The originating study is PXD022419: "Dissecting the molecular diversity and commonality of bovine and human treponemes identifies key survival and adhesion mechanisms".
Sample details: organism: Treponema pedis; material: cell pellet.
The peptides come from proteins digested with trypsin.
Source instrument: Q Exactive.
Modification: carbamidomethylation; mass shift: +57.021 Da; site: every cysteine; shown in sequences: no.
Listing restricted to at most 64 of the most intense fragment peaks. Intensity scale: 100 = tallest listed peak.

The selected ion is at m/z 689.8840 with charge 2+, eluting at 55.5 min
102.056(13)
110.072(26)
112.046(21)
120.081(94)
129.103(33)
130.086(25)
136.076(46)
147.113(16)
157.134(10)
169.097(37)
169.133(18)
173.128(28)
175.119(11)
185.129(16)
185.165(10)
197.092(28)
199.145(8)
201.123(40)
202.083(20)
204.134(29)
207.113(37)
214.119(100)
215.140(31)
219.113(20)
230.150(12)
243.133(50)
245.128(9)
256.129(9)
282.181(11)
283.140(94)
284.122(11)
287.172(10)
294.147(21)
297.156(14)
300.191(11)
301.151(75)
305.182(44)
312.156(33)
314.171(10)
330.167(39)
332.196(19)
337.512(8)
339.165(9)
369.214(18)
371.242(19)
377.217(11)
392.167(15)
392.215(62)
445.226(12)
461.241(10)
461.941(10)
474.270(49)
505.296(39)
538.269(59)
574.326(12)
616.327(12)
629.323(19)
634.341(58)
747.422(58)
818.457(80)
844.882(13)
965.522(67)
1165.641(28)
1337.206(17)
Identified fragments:
147.113: y(1) +K
204.134: y(2) +G
305.182: y(3) +T
392.215: y(4) +S
505.296: y(5) +L
634.341: y(6) +E
747.422: y(7) +I
818.457: y(8) +A
965.522: y(9) +F
1165.641: y(11) +SL
214.119: b(2) +VN
301.151: b(3) +S
129.103: y(1)-H2O
130.086: y(1)-NH3
287.172: y(3)-H2O
616.327: y(6)-H2O
474.270: y(9)-H2O 2+
574.326: y(11)-H2O 2+
197.092: b(2)-NH3
283.140: b(3)-H2O
284.122: b(3)-NH3
157.134: internal AI-CO
173.128: internal SL-CO
185.129: internal AI
201.123: internal SL
202.083: internal NS
215.140: internal IE-CO
219.113: internal FA
243.133: internal IE
312.156: internal ELS-H2O
314.171: internal AIE
330.167: internal ELS
332.196: internal LFA
461.241: internal FAIE
102.056: E immonium
120.081: F immonium
Best hit: VNSLFAIELSTGK, firm, 99%
Modified residues: none
Formula: C62H103N15O20
Cleavages seen: 11 of 12
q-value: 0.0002
Protein match: Outer membrane efflux protein (TPE_0412, S5ZY33)
Protein positions: 60-72
Measured neutral mass: 1377.753 Da
Residues whose order the peaks leave open: V1-N2